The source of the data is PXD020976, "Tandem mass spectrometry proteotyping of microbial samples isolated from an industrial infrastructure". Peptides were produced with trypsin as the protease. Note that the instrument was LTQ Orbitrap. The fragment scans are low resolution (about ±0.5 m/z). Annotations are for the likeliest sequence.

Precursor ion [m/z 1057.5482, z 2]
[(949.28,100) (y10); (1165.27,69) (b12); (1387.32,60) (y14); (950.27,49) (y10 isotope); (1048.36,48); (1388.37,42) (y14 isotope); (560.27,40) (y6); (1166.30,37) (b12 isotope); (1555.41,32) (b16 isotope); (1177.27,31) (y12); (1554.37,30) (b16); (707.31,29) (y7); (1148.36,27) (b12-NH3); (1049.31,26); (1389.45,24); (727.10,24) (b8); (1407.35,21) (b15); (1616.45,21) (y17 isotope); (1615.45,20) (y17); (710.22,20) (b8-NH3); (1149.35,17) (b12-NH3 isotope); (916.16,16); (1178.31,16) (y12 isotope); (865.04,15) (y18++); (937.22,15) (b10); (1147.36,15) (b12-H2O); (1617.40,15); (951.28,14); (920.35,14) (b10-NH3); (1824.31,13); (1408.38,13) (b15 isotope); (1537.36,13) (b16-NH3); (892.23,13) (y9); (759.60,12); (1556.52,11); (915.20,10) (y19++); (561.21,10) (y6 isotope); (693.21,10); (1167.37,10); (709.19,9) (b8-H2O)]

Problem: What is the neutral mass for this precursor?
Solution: The neutral mass is 2113.082 Da, from (m/z − 1.00728) × 2.

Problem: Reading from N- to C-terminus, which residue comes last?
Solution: Lysine [K].

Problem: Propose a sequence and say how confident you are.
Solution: {"ANVTLGGNPIEVGGQFPTAGSK": "99%"}

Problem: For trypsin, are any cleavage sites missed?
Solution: No.

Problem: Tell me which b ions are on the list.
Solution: b8, b10, b12, b15 and b16.

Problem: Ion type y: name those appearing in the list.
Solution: y6, y7, y9, y10, y12, y14, y17, y18 and y19.